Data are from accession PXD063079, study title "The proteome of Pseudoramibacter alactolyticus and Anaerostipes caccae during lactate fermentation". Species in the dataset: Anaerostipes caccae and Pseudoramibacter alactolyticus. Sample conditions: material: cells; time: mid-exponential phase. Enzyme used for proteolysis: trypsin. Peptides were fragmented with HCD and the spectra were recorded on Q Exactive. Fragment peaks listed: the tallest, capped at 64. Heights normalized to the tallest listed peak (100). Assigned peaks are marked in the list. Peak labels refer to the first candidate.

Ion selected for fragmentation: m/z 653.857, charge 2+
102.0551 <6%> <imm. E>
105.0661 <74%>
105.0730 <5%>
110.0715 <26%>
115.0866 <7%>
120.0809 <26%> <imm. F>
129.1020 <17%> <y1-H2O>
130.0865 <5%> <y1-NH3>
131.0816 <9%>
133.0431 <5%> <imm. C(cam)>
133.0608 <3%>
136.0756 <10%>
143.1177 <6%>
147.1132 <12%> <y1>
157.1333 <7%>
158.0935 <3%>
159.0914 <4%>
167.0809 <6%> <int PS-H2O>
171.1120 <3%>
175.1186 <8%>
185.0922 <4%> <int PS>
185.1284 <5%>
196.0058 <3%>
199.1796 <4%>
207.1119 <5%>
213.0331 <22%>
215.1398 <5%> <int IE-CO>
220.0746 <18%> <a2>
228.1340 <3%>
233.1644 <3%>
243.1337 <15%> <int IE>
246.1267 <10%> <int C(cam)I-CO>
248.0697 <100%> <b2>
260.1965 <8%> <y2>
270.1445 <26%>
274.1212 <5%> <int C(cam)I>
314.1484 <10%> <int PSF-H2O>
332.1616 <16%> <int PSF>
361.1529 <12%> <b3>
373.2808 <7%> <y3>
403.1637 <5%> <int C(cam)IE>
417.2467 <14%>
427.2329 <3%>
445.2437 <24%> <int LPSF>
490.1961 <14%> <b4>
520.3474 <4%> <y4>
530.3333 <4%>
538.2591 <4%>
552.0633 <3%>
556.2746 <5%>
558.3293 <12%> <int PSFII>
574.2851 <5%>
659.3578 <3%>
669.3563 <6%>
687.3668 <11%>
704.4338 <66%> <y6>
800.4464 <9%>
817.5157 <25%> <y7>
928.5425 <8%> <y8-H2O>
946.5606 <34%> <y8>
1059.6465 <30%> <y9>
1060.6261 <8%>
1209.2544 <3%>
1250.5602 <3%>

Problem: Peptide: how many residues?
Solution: Residue count: 11.

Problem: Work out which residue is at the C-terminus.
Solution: Lysine [K].

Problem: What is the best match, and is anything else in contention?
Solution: {"SC(cam)IELPSFIIK": "near certain, 99%"}